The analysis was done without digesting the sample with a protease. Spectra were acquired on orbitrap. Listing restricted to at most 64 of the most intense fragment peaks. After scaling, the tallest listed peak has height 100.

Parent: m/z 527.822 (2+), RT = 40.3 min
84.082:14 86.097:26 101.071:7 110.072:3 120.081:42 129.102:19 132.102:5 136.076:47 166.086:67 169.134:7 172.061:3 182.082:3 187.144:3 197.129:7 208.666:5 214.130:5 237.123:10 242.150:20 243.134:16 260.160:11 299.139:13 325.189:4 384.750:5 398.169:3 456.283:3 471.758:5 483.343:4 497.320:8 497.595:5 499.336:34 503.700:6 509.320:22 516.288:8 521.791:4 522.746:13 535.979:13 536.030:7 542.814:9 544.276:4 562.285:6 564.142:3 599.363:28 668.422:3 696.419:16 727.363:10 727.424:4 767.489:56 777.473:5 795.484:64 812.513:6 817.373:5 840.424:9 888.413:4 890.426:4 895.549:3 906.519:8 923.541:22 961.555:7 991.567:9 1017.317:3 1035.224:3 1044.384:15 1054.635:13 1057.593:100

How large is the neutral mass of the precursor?
M = (m/z − 1.00728) × 2 = 1053.629 Da.

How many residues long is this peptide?
The peptide is 9 residues long.

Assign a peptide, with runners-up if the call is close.
KRVSQPVQL 98%

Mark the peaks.
795.484	b7
767.489	a7
599.363	b5
86.097	imm. L/I
923.541	b8
242.150	y2-H2O
243.134	y2-NH3
696.419	b6
84.082	imm. K-NH3
1054.635	prec
260.160	y2
906.519	b8-NH3
101.071	imm. Q
132.102	y1
777.473	b7-H2O
325.189	int. QPV
668.422	a6
895.549	a8
456.283	y4

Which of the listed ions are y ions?
y1, y2 and y4.

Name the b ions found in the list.
b5, b6, b7 and b8.

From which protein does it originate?
Kinesin-like protein KIF1B (KIF1B, O60333), residues 610 to 618.

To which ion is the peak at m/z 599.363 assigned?
m/z 599.363: b5, the first 5 residues (KRVSQ), charge 1+.